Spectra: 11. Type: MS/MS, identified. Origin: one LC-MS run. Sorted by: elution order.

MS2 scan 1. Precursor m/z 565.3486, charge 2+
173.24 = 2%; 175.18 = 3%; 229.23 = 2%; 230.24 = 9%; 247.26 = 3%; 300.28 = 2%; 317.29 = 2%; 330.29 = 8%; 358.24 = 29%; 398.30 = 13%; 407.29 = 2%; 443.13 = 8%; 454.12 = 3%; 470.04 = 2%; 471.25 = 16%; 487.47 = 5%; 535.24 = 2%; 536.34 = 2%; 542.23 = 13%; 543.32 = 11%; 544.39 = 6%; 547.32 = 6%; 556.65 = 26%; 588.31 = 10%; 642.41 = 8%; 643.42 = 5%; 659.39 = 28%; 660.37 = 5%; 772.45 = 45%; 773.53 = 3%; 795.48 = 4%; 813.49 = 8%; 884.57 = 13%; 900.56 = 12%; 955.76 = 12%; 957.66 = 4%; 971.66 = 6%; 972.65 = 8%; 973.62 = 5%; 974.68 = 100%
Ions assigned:
ion	m/z
y1	175.18
y2-17	229.23
y3-17	300.28
y3	317.29
a1 or y6^2	330.29
b1	358.24
b5-18^2	398.30
b2	471.25
b3	542.23
p-18^2	556.65
y5	588.31
y6-17	642.41
b4	643.42
y6	659.39
y6 M+1	660.37
y7	772.45
y7 M+1	773.53
b5-18	795.48
b5	813.49
b6	884.57
b7	955.76
Candidates, best first:
1) [TMT6plex]-QLATK[Acetyl]AAR (secure)
Molecular formula: C46[13C]4H89N14[15N]O14
Calculated mass: 1128.6818 Da

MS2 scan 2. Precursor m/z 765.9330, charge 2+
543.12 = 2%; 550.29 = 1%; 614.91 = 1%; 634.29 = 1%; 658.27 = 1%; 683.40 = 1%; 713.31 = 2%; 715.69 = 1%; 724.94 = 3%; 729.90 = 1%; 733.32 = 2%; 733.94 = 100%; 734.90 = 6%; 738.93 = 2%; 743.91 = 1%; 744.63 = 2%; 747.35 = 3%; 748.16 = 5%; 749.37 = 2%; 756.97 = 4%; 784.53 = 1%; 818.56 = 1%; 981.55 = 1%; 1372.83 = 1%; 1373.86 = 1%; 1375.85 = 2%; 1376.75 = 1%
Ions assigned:
ion	m/z
y3	550.29
b4	747.35
p-18^2	756.97
Candidates, best first:
1) [TMT6plex]-SK[Acetyl]M[Oxidation]IYASSK[TMT6plex] (probable)
Molecular formula: C62[13C]8H117N13[15N]2O20S
Calculated mass: 1529.8529 Da

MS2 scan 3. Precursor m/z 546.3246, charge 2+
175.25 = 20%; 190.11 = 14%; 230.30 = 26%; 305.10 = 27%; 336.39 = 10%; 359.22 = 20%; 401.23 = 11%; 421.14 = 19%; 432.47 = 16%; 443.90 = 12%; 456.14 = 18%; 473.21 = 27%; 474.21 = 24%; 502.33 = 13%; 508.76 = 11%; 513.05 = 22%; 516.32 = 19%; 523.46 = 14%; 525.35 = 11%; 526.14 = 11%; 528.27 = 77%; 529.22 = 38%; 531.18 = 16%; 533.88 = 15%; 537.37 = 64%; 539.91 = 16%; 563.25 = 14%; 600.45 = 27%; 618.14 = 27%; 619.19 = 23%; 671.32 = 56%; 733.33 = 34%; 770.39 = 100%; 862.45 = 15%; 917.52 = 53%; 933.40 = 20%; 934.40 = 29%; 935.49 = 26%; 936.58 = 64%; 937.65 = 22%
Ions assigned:
ion	m/z
y2-17	305.10
b1	359.22
y3	421.14
p-18^2	537.37
y5	563.25
b4	671.32
y6	733.33
b5	770.39
b6	917.52
Candidates, best first:
1) [TMT6plex]-EK[Acetyl]AAVFR (secure)
Molecular formula: C47[13C]4H83N12[15N]O13
Calculated mass: 1090.6338 Da

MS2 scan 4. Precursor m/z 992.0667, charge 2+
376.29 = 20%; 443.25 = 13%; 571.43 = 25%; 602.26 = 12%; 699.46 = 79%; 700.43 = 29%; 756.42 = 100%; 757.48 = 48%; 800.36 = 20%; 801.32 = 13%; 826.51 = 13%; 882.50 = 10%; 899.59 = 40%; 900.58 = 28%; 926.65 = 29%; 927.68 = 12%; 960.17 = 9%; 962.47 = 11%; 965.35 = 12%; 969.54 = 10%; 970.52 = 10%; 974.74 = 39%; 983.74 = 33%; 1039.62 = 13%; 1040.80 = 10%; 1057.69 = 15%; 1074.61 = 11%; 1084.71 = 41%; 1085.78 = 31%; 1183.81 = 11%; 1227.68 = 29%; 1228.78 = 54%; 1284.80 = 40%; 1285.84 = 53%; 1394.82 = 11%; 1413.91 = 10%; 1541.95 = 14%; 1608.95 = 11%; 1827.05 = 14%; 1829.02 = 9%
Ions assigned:
ion	m/z
y1	376.29
b2	443.25
b3	571.43
y3	602.26
y4 or b4	699.46
y5	756.42
y5 M+1	757.48
b5	800.36
b6-17	882.50
b6	899.59
b6 M+1	900.58
y6	926.65
y6 M+1	927.68
b7-17	969.54
b8-18	1039.62
b8-18 M+1	1040.80
b8	1057.69
y8	1084.71
y8 M+1	1085.78
y9	1183.81
b9	1227.68
y10	1284.80
y11-18	1394.82
Candidates, best first:
1) [TMT6plex]-NVQQTVSAK[Acetyl]GPPEK[TMT6plex] (secure)
Molecular formula: C81[13C]8H149N21[15N]2O27
Calculated mass: 1982.1202 Da

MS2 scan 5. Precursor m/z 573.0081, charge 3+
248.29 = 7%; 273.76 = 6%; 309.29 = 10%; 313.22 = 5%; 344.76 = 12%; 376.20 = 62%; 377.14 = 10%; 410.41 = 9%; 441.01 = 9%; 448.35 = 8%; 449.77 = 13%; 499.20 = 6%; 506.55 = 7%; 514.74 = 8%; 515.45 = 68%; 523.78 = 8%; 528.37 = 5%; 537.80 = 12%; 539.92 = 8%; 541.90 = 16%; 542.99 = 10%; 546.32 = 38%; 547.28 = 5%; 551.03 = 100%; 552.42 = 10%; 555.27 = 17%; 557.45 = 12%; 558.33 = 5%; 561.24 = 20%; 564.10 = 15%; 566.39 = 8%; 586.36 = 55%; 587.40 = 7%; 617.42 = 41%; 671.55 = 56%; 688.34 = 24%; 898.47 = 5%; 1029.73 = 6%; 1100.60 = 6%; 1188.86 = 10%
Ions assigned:
ion	m/z
y2^2	273.76
y3^2	309.29
y4^2	344.76
y1	376.20
y1 M+1	377.14
y5^2	410.41
b7-18^2	441.01
b7^2	449.77
b8^2	515.45
y2-18	528.37
b9-18^2	541.90
y2	546.32
y2 M+1	547.28
b9^2	551.03
y8-18^2	557.45
y8^2	566.39
b4 or b10^2	586.36
y3	617.42
b11^2	671.55
y4	688.34
b7	898.47
b9	1100.60
Candidates, best first:
1) [TMT6plex]-VSAVPTNMAAK[Acetyl]K[TMT6plex] (secure)
Molecular formula: C70[13C]8H135N17[15N]2O21S
Calculated mass: 1716.0010 Da

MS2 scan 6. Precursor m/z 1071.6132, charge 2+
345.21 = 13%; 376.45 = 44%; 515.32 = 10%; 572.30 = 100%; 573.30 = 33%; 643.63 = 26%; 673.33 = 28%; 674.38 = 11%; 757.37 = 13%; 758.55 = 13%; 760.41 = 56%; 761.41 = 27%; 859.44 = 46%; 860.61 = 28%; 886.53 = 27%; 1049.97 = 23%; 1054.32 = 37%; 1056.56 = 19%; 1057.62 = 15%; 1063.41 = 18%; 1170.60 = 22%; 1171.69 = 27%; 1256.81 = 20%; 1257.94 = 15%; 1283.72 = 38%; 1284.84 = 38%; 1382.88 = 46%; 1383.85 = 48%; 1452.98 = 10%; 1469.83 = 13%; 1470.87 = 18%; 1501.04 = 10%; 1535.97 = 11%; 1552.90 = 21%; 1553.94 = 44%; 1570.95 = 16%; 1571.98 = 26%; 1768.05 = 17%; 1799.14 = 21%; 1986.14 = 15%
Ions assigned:
ion	m/z
b1	345.21
y1	376.45
b3	515.32
y3	572.30
y3 M+1	573.30
b4	643.63
y4	673.33
y4 M+1	674.38
b5	757.37
y5	760.41
y5 M+1	761.41
y6	859.44
y6 M+1	860.61
b6	886.53
b7	1056.56
b7 M+1	1057.62
b8	1170.60
y9	1256.81
y9 M+1	1257.94
b9	1283.72
b9 M+1	1284.84
b10	1382.88
b10 M+1	1383.85
b11	1469.83
b12-18	1552.90
b12	1570.95
Candidates, best first:
1) [TMT6plex]-DGLQNEK[Acetyl]NIVSTPVK[TMT6plex] (secure)
Molecular formula: C88[13C]8H162N22[15N]2O30
Calculated mass: 2141.2098 Da

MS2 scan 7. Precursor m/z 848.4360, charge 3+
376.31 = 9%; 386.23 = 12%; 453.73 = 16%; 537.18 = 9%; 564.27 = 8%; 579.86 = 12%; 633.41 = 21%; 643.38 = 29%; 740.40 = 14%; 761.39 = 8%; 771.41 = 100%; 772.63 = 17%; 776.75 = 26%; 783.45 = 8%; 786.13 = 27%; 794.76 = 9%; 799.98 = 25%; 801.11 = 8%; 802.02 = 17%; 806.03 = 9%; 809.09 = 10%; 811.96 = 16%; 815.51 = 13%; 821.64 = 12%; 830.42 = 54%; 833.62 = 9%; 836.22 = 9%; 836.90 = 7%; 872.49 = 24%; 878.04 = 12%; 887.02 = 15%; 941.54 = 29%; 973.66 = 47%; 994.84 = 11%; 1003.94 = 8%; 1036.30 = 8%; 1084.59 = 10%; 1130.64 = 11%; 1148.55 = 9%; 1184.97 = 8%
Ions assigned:
ion	m/z
y7^2	386.23
y10^2	564.27
b4	643.38
y7	771.41
y15^2	786.13
b13^2	802.02
b14-18^2	821.64
b14^2	830.42
y16^2	836.90
b6	872.49
b15-18^2	878.04
b15^2	887.02
y9	941.54
b7	973.66
b18^2	1036.30
b21^2	1184.97
Candidates, best first:
1) [TMT6plex]-NVTVTQTPSSGDWGLPNSK[Acetyl]AGR (probable)
Molecular formula: C106[13C]4H176N31[15N]O37
Calculated mass: 2542.2979 Da

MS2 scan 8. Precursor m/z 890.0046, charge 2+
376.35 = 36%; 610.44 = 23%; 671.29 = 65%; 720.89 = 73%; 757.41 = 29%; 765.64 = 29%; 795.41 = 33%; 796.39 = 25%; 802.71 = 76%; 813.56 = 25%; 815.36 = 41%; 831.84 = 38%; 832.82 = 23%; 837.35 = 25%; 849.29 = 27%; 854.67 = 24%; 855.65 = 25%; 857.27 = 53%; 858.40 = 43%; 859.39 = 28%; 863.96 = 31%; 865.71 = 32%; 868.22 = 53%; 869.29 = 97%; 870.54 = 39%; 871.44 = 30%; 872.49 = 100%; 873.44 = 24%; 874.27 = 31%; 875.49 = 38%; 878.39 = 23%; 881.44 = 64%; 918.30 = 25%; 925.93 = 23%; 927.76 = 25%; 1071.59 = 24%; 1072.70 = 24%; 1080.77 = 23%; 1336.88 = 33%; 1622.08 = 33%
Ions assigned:
ion	m/z
y1	376.35
y3	610.44
y4	757.41
b5	795.41
p-18^2	881.44
y7	1071.59
Candidates, best first:
1) [TMT6plex]-TITYSINFFSK[TMT6plex] (probable)
Molecular formula: C79[13C]8H133N15[15N]2O22
Calculated mass: 1778.0020 Da

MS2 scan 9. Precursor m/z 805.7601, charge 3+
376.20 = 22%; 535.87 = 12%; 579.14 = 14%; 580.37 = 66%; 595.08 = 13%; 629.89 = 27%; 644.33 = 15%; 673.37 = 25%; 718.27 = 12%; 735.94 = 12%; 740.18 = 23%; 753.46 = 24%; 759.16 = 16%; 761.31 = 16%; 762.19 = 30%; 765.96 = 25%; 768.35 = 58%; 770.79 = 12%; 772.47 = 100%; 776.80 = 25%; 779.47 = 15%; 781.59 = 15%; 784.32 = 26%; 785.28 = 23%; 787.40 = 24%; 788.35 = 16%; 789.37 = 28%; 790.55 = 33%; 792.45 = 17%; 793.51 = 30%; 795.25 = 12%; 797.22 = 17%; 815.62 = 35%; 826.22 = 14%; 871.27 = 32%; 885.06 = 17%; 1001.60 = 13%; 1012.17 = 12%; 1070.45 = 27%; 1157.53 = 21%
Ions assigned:
ion	m/z
y9^2	535.87
y10^2	579.14
b8^2	580.37
b9^2	629.89
b10^2	673.37
b5-18	779.47
y7	826.22
y9	1070.45
y10	1157.53
Candidates, best first:
1) [TMT6plex]-NVQLLSQFVSPFTGC[Carbamidomethyl]IYGR (probable)
Molecular formula: C107[13C]4H172N27[15N]O30S
Calculated mass: 2414.2619 Da

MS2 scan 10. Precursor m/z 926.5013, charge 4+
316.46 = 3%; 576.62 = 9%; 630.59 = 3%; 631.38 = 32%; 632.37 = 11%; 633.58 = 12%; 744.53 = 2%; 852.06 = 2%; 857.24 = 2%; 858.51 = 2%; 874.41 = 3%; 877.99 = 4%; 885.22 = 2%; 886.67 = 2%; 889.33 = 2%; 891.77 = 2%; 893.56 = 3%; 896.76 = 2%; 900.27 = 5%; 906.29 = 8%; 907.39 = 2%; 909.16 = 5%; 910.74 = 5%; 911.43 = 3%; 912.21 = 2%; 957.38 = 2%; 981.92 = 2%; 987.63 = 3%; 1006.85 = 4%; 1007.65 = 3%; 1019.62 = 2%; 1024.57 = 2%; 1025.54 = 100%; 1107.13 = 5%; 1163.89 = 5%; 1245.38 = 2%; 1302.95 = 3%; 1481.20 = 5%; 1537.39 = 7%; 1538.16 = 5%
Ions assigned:
ion	m/z
b8^2	576.62
y4	631.38
y4 M+1	632.37
b9^2	633.58
y5	744.53
y6	858.51
b14^2	900.27
a6	911.43
b15^2	957.38
y7	987.63
b16^2	1006.85
y16-18^2	1025.54
Candidates, best first:
1) [TMT6plex]-RVYGSFLVNPESGYNVSLLYDLENLPASK[TMT6plex] (probable)
Molecular formula: C164[13C]8H266N38[15N]2O50
Calculated mass: 3701.9711 Da

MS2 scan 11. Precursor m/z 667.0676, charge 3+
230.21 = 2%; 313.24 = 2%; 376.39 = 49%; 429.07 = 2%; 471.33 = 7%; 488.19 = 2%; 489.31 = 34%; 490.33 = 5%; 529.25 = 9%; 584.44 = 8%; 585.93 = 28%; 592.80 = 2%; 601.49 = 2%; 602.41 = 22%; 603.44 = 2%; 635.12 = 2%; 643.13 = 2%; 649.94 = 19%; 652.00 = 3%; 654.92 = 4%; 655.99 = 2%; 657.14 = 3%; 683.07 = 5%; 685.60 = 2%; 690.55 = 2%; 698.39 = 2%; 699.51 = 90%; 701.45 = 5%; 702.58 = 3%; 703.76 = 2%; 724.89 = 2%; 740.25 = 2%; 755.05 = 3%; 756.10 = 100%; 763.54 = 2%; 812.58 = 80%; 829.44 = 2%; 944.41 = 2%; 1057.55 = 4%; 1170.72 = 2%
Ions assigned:
ion	m/z
y1	376.39
y2-18	471.33
y2	489.31
y2 M+1	490.33
b7^2	529.25
y3-18	584.44
b8^2	585.93
y3	602.41
y3 M+1	603.44
b9^2	649.94
b10-18^2	690.55
b10^2	699.51
y4	701.45
y4 M+1	702.58
b11^2	756.10
b12^2	812.58
y5	829.44
b6	944.41
b7	1057.55
b8	1170.72
Candidates, best first:
1) [TMT6plex]-TTSDYFLLQVLLK[TMT6plex] (secure)
Molecular formula: C89[13C]8H157N17[15N]2O25
Calculated mass: 1998.1807 Da

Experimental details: Derived from Homo sapiens. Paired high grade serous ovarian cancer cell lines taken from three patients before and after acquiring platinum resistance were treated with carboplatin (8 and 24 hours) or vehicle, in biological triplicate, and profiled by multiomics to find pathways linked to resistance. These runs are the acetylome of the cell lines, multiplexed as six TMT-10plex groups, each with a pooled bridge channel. Cell lysates digested, acetyl-lysine peptides enriched with an antibody, TMT-10plex labelled with a pooled bridge channel, analysed by LC-MS/MS on an Orbitrap Fusion. Sample conditions: material: cells; health: high grade serous ovarian cancer; extract: acetyl-lysine peptide enrichment (acetylome); multiplexed conditions: cell line pairs (platinum-sensitive and resistant), carboplatin 8 h, 24 h or vehicle, plus bridge channel. Enzyme used for proteolysis: trypsin. Spectra from Orbitrap Fusion, fragmentation method CID. Fragment tolerance: 0.5 m/z.